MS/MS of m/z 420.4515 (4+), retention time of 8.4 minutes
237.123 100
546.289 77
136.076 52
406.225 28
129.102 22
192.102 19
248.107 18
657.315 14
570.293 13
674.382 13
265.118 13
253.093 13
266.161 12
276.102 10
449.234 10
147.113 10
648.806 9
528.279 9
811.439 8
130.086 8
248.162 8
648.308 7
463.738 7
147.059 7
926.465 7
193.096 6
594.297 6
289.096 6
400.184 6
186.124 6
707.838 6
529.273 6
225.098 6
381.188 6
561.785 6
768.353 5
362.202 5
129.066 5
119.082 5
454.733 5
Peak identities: 147.113 -> y1 +K; 248.162 -> y2 +T; 362.202 -> y3 +N; 449.234 -> y4 +S; 546.289 -> y5 +P; 674.382 -> y6 +K; 811.439 -> y7 +H; 406.225 -> y7^2+; 926.465 -> y8 +D; 463.738 -> y8^2+; 570.293 -> y10^2+ +NV; 657.315 -> y11^2+ +C[Propionamide]; 707.838 -> y12^2+ +T; 265.118 -> b2 +TY; 129.102 -> y1-H2O; 130.086 -> y1-NH3; 528.279 -> y5-H2O; 454.733 -> y8-H2O^2+; 561.785 -> y10-NH3^2+; 648.308 -> y11-H2O^2+; 648.806 -> y11-NH3^2+; 237.123 -> a2; 225.098 -> int DH-CO; 248.107 -> int TC[Propionamide]-CO; 253.093 -> int DH; 266.161 -> int HK; 276.102 -> int TC[Propionamide]; 289.096 -> int C[Propionamide]N; 381.188 -> int DHK; 400.184 -> int PSNT; 136.076 -> immonium Y
Proposed peptide: TYTC[Propionamide]NVDHKPSNTK, 0.99
Mods: propionamide on C4
Elemental formula: C70H111N21O25S
Theoretical neutral mass: 1677.7781 Da
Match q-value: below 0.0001

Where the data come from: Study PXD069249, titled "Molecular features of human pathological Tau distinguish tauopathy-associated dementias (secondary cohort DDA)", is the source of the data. The sample is from Homo sapiens. Experimental condition: material: brain tissue, Brodmann area 39; extract: sarkosyl-insoluble fraction; clinical group: progressive supranuclear palsy. The protease here was trypsin. The peptide ions were fragmented by HCD; the mass spectrometer was Q Exactive HF.